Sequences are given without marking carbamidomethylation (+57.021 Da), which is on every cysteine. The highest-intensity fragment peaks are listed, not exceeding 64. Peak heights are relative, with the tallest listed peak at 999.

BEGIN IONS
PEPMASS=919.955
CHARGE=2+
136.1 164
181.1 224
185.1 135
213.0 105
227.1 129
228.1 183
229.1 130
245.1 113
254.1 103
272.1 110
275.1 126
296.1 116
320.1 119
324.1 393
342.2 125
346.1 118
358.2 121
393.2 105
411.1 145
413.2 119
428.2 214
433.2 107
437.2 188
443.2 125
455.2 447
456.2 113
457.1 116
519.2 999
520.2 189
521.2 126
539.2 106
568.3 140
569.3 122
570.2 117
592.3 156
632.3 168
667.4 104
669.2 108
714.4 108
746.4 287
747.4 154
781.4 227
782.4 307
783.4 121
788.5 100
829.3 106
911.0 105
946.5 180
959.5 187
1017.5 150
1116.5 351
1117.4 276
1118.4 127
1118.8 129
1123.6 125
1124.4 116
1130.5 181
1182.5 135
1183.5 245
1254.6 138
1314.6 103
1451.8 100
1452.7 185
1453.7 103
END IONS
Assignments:
m/z 275.1: y(2) +QK
m/z 519.2: y(4) +PM[+15.9949]
m/z 632.3: y(5) +L
m/z 959.5: y(8) +LDV
m/z 324.1: b(2) +YC
m/z 411.1: b(3) +S
m/z 539.2: b(4) +Q
m/z 714.4: y(6)-NH3
m/z 393.2: b(3)-H2O
m/z 296.1: a(2)
m/z 829.3: y(7)-NH3 or y(14)-H2O++
m/z 911.0: precursor-H2O++
m/z 520.2: y(4) iso1
Top candidate: YCSQIDILDVLPM[+15.9949]QK, 99%
Mods: oxidation on M13 | Formula: C80H131N19O26S2 | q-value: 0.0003 | Precursor neutral mass: 1837.895 Da | Order not fixed by the main ion series: Y1-C2, I5-I7, L8-V10, P12-M13, Q14-K15

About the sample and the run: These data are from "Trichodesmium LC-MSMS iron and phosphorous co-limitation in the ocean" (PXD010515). Species sampled: Trichodesmium erythraeum IMS101. Protein digestion was performed with trypsin. Instrument | Orbitrap Fusion. The fragment scans are low resolution (about ±0.5 m/z).